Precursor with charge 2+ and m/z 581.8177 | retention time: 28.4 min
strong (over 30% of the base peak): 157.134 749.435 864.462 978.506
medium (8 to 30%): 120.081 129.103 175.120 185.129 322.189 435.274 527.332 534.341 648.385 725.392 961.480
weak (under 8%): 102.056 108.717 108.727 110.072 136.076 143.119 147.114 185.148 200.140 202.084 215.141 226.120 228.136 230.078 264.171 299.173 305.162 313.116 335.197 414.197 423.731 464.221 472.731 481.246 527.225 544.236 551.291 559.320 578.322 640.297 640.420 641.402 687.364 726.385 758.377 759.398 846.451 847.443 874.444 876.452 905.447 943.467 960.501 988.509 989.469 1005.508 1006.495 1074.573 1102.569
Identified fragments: Imm-F = 120.081 | a2 = 157.134 | y1 = 175.120 | b2 = 185.129 | int LN-CO = 200.140 | int ND-CO = 202.084 | int LN = 228.136 | int ND = 230.078 | b3 = 299.173 | y2-NH3 = 305.162 | y2 = 322.189 | b4 = 414.197 | y7-H2O++ = 423.731 | y3 = 435.274 | y8-NH3++ = 481.246 | y4 = 534.341 | y5 = 648.385 | y6 = 749.435 | y7-H2O = 846.451 | y7-NH3 = 847.443 | y7 = 864.462 | y8-H2O = 960.501 | y8-NH3 = 961.480 | y8 = 978.506 | b9 = 988.509 | y9-NH3 = 1074.573
Match: ALNDTNVLFR
Estimated probability: 0.99
Other possibilities: none
Modified residues: none
Share of listed intensity explained: 77%
Bonds covered: 8 of 9
Observed mass: 1161.621 Da

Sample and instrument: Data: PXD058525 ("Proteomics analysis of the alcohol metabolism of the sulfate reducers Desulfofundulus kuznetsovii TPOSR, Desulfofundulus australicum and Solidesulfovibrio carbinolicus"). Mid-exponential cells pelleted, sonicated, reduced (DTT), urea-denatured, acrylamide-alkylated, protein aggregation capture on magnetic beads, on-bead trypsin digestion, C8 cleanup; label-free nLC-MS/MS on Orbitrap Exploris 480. Sample details: material: cells; genotype: wild type; treatment: electron donor: methanol; dose: 20 mM; medium: sulfate basal medium with cobalt and vitamin B12; time: mid-exponential phase. The protease used was trypsin. Setup: Orbitrap Exploris 480, HCD.